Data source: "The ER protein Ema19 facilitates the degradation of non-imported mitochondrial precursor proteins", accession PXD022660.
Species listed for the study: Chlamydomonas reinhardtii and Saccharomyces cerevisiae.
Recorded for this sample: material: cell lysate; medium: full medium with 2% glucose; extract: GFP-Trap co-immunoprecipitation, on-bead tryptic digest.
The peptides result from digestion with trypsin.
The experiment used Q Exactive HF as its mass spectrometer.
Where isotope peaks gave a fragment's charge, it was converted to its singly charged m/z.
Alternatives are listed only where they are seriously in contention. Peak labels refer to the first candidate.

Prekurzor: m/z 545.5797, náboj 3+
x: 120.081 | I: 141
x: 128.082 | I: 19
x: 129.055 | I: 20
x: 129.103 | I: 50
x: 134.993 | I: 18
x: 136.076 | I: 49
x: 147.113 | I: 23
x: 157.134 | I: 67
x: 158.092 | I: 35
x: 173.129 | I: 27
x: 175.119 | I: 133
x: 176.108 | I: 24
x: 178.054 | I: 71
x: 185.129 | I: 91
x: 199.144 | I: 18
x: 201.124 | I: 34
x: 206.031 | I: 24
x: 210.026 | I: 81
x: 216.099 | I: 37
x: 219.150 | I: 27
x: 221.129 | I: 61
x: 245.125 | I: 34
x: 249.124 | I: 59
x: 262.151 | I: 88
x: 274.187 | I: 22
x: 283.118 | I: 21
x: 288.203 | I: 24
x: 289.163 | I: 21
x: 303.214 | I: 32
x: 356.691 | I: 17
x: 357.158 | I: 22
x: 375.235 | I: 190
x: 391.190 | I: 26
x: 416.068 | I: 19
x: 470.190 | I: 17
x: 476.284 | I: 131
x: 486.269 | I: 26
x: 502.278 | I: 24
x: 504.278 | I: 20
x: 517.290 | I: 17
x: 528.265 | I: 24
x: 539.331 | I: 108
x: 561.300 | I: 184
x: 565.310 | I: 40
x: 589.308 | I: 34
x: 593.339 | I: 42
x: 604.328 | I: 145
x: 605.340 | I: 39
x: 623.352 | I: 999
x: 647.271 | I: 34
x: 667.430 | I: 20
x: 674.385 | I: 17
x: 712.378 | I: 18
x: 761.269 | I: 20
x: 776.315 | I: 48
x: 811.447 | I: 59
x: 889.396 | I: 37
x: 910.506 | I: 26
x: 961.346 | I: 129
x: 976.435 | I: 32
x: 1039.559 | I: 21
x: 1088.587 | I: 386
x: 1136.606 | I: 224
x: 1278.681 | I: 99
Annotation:
175.119 → y1
262.151 → y2
391.190 → y3
504.278 → y4
561.300 → y5
674.385 → y6
961.346 → b9
158.092 → y1-NH3
245.125 → y2-NH3
486.269 → y4-H2O
Candidate peptides:
  AEDRDDSGDIGLESR, high, 90%
Error: -0.4 ppm
Protein: Nucleolar protein 58 (NOP58, Q12499)
Cleavage: one end was not made by the enzyme